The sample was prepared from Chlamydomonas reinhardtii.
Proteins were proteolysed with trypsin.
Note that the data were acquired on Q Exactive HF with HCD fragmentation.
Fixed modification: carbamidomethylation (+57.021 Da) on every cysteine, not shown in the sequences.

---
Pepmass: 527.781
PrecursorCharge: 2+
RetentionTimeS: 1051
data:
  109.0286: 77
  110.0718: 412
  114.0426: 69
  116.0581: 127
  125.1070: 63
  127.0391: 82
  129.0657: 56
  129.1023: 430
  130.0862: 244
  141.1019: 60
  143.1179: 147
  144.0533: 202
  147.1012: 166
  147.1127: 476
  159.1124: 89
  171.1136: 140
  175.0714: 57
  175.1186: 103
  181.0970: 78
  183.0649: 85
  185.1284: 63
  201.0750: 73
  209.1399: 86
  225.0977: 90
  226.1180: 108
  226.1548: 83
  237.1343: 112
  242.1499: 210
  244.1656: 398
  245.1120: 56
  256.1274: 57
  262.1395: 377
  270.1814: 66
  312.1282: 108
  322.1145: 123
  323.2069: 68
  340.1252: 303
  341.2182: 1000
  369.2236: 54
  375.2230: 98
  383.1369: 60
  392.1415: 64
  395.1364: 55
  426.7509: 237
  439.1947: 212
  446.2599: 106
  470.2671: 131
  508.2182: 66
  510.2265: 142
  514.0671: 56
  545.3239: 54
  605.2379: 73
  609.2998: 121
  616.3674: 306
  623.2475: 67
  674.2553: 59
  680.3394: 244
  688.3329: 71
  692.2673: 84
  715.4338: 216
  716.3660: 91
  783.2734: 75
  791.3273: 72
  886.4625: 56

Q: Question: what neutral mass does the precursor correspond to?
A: 1053.547 Da [(m/z − 1.00728) × 2].

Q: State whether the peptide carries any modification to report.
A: Yes. To report: deamidation on N1.

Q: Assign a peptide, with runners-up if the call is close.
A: N(deam)SHVAVAIDK
Posterior probability: 99%

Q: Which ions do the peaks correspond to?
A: [(110.0718, "immonium H"), (129.1023, "y1-H2O"), (130.0862, "y1-NH3"), (143.1179, "int VA-CO"), (147.1127, "y1"), (171.1136, "int VA"), (175.0714, "a2"), (185.1284, "int AI"), (209.1399, "int HV-CO"), (225.0977, "int SH"), (237.1343, "int HV"), (242.1499, "int AVA"), (245.1120, "y2-NH3"), (262.1395, "y2"), (270.1814, "int VAV"), (312.1282, "a3"), (322.1145, "b3-H2O"), (340.1252, "b3"), (341.2182, "int VAVA"), (375.2230, "y3"), (426.7509, "y8^2"), (439.1947, "b4"), (446.2599, "y4"), (470.2671, "y9^2"), (510.2265, "b5"), (545.3239, "y5"), (609.2998, "b6"), (616.3674, "y6"), (680.3394, "b7"), (715.4338, "y7")]

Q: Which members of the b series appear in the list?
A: b3, b4, b5, b6 and b7.

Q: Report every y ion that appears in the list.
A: y1, y2, y3, y4, y5, y6, y7, y8 and y9.

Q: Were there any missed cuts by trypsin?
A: No missed sites.

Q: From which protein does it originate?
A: Dynein alpha chain, flagellar outer arm (ODA11, Q39610), residues 739 to 748 (shared; other genes: 1).